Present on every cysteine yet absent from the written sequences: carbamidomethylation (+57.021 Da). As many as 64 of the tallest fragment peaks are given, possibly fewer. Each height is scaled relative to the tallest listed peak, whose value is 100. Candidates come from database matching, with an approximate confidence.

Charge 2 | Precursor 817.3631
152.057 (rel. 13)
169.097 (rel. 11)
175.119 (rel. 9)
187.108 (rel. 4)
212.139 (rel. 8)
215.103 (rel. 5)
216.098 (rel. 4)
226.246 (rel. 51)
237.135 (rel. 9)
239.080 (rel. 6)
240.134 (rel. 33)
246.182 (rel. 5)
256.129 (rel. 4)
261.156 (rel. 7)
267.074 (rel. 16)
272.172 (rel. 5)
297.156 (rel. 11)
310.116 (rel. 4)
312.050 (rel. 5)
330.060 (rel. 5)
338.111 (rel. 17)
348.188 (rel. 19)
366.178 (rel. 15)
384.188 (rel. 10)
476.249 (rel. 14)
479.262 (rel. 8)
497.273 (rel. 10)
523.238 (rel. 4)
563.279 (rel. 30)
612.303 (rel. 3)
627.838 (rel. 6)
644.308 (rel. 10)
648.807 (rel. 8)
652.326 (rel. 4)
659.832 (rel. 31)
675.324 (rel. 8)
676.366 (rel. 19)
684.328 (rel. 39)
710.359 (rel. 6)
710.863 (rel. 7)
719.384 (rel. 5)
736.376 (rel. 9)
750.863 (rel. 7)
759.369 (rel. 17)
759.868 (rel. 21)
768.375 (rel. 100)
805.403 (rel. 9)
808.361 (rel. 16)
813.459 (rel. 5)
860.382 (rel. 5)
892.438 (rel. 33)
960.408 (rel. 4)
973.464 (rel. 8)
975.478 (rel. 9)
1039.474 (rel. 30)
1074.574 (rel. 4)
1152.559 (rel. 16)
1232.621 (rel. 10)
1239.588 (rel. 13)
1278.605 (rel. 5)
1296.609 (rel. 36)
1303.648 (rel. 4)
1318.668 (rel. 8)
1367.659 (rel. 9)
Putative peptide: S[Phospho]VAGSLM[Oxidation]SELSQSNK
Probability correct: 99%
Modified residues: phosphorylation on S1 and oxidation on M7; Molecular formula: C62H109N18O29PS; Monoisotopic mass: 1632.7066 Da; Explained intensity: 67%; Precursor neutral mass: 1632.712 Da
Peaks accounted for:
152.057 (rel. 13) [?]
169.097 (rel. 11) [b2-H3PO4]
175.119 (rel. 9) [?]
187.108 (rel. 4) [?]
212.139 (rel. 8) [?]
215.103 (rel. 5) [?]
216.098 (rel. 4) [int(SQ)]
226.246 (rel. 51) [?]
237.135 (rel. 9) [?]
239.080 (rel. 6) [a2]
240.134 (rel. 33) [b3-H3PO4]
246.182 (rel. 5) [?]
256.129 (rel. 4) [?]
261.156 (rel. 7) [y2]
267.074 (rel. 16) [b2]
272.172 (rel. 5) [?]
297.156 (rel. 11) [b4-H3PO4]
310.116 (rel. 4) [a3]
312.050 (rel. 5) [?]
330.060 (rel. 5) [?]
338.111 (rel. 17) [b3]
348.188 (rel. 19) [y3]
366.178 (rel. 15) [?]
384.188 (rel. 10) [b5-H3PO4]
476.249 (rel. 14) [y4]
479.262 (rel. 8) [?]
497.273 (rel. 10) [b6-H3PO4]
523.238 (rel. 4) [?]
563.279 (rel. 30) [y5]
612.303 (rel. 3) [?]
627.838 (rel. 6) [?]
644.308 (rel. 10) [b7-H3PO4]
648.807 (rel. 8) [y12^2]
652.326 (rel. 4) [y13-CH4SO^2]
659.832 (rel. 31) [?]
675.324 (rel. 8) [y13-H2O^2]
676.366 (rel. 19) [y6]
684.328 (rel. 39) [y13^2]
710.359 (rel. 6) [?]
710.863 (rel. 7) [?]
719.384 (rel. 5) [?]
736.376 (rel. 9) [?]
750.863 (rel. 7) [?]
759.369 (rel. 17) [?]
759.868 (rel. 21) [?]
768.375 (rel. 100) [prec-H3PO4^2]
805.403 (rel. 9) [y7]
808.361 (rel. 16) [prec-H2O^2]
813.459 (rel. 5) [?]
860.382 (rel. 5) [b9-H3PO4]
892.438 (rel. 33) [y8]
960.408 (rel. 4) [?]
973.464 (rel. 8) [b10-H3PO4]
975.478 (rel. 9) [y9-CH4SO]
1039.474 (rel. 30) [y9]
1074.574 (rel. 4) [?]
1152.559 (rel. 16) [y10]
1232.621 (rel. 10) [y12-CH4SO]
1239.588 (rel. 13) [y11]
1278.605 (rel. 5) [y12-H2O]
1296.609 (rel. 36) [y12]
1303.648 (rel. 4) [y13-CH4SO]
1318.668 (rel. 8) [?]
1367.659 (rel. 9) [y13]

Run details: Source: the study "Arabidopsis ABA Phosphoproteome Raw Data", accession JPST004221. Sample source (organism): Arabidopsis thaliana. The proteins underwent trypsin digestion. The peptide ions were fragmented by HCD; the mass spectrometer was Q Exactive.